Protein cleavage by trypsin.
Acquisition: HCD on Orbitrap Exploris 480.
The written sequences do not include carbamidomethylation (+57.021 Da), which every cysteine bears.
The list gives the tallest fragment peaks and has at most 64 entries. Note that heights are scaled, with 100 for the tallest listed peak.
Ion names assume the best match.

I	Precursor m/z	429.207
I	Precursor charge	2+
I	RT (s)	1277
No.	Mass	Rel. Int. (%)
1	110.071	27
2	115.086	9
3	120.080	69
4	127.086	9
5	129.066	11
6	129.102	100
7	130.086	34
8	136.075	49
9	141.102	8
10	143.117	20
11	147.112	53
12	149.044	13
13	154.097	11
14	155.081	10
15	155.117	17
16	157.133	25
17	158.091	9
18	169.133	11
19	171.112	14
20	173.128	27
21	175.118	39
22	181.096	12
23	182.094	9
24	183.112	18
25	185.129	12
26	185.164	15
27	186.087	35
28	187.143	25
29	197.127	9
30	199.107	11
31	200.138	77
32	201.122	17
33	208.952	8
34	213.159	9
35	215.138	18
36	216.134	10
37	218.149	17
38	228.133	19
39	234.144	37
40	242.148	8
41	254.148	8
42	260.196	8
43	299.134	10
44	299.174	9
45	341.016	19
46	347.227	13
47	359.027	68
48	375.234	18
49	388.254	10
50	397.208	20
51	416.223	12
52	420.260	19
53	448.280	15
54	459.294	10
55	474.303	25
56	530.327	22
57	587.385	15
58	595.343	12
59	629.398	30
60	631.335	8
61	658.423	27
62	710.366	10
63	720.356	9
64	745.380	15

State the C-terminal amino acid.
The residue is lysine (K).

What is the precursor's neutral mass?
Taking the proton mass 1.00728 off the m/z and then multiplying by 2 gives 856.399 Da.

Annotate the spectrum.
120.080	imm. F
129.102	y1-18
130.086	y1-17
147.112	y1
216.134	y2-18
234.144	y2
347.227	y3
397.208	precursor-64^2
448.280	y4
595.343	y5
710.366	y6

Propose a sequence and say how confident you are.
M[Oxidation]DFTLSK (confidence 99%)

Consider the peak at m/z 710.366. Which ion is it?
For m/z 710.366, the assignment is y6: the last 6 residues (DFTLSK), charge 1+.